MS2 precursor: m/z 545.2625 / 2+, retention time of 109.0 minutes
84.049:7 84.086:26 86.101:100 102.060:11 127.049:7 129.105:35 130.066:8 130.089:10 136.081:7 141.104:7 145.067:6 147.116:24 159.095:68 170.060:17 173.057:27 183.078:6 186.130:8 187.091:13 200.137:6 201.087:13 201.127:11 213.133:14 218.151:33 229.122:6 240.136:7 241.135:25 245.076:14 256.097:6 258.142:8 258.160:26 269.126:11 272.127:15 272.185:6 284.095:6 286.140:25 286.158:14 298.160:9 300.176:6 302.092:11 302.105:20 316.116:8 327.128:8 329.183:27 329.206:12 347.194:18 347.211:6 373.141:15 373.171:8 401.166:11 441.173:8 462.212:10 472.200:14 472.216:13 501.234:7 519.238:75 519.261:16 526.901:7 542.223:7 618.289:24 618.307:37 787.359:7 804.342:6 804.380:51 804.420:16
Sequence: DGIWVGDEAK
Certainty: 99%
Other candidates: -
Formula: C48H72N12O17
Calculated monoisotopic mass: 1088.5138 Da
Precursor mass error: -3.1 ppm
Matched intensity: 40%
Bonds covered: 7 of 9
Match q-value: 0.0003
Precursor neutral mass: 1088.510 Da
Residues the ladder does not order: D1-G2, A9-K10
Matched peaks:
84.049 7 unknown
84.086 26 unknown
86.101 100 unknown
102.060 11 unknown
127.049 7 unknown
129.105 35 unknown
130.066 8 unknown
130.089 10 unknown
136.081 7 unknown
141.104 7 unknown
145.067 6 unknown
147.116 24 unknown
159.095 68 imm(W)
170.060 17 unknown
173.057 27 b2
183.078 6 unknown
186.130 8 unknown
187.091 13 unknown
200.137 6 y2-18
201.087 13 unknown
201.127 11 y2-17
213.133 14 unknown
218.151 33 y2
229.122 6 unknown
240.136 7 unknown
241.135 25 unknown
245.076 14 unknown
256.097 6 unknown
258.142 8 a3
258.160 26 unknown
269.126 11 unknown
272.127 15 unknown
272.185 6 unknown
284.095 6 unknown
286.140 25 b3
286.158 14 unknown
298.160 9 unknown
300.176 6 unknown
302.092 11 unknown
302.105 20 unknown
316.116 8 unknown
327.128 8 unknown
329.183 27 y3-18
329.206 12 unknown
347.194 18 y3
347.211 6 unknown
373.141 15 unknown
373.171 8 unknown
401.166 11 internal VGDE
441.173 8 unknown
462.212 10 y4
472.200 14 unknown
472.216 13 b4
501.234 7 y5-18
519.238 75 y5
519.261 16 unknown
526.901 7 unknown
542.223 7 unknown
618.289 24 unknown
618.307 37 y6
787.359 7 y7-17
804.342 6 unknown
804.380 51 y7
804.420 16 unknown

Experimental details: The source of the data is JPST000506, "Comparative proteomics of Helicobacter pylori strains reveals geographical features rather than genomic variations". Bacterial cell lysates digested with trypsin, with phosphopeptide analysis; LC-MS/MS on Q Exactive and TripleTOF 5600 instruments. Proteolytic enzyme: trypsin.